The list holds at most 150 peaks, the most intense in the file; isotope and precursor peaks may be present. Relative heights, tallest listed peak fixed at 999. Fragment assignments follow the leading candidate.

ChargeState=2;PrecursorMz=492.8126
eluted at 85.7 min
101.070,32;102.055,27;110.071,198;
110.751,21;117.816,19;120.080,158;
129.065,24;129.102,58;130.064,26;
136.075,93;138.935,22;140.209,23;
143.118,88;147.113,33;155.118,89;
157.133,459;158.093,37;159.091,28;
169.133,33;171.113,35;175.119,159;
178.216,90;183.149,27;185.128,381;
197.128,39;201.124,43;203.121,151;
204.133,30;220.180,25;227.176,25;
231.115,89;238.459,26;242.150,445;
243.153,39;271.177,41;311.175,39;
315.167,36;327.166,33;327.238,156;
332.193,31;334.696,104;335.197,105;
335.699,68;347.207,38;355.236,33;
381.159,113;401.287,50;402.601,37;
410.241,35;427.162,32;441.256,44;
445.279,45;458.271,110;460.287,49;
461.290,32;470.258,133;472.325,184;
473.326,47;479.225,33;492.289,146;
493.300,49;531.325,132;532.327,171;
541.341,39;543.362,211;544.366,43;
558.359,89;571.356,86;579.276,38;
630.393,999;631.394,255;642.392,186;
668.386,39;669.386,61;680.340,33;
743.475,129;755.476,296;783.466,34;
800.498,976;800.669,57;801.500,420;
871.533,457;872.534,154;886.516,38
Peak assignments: 175.119 y1 +R, 401.287 y3 +LL, 472.325 y4 +A, 543.362 y5 +A, 630.393 y6 +S, 743.475 y7 +L, 800.498 y8 +G, 871.533 y9 +A, 185.128 b2 +LA, 242.150 b3 +G, 355.236 b4 +L, 158.093 y1-NH3, 271.177 y2-NH3, 783.466 y8-NH3, 157.133 a2, 327.238 a4, 101.070 int AG-CO, 129.065 int AG, 143.118 int GL-CO, 171.113 int GL, 201.124 int LS, 227.176 int LL, 243.153 b3 13C, 473.326 y4 13C, 544.366 y5 13C, 631.394 y6 13C, 801.500 y8 13C, 872.534 y9 13C
Potential peptides:
#1 LAGLSAALLR (99%)
Elemental formula: C44H81N13O12
Monoisotopic mass: 983.6128 Da
Error: -2.1 ppm
Share of listed intensity explained: 61%
Bond coverage: 8 of 9
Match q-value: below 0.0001
Organism: Homo sapiens
Neutral mass: 983.611 Da

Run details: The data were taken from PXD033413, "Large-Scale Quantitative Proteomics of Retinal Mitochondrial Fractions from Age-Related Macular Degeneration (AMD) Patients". The material is from Homo sapiens. Experimental condition: material: retinal pigment epithelium, organelle-enriched fraction; clinical group: early AMD (Minnesota Grading System stage 2). Digest: trypsin. MS/MS acquired on Orbitrap Fusion Lumos.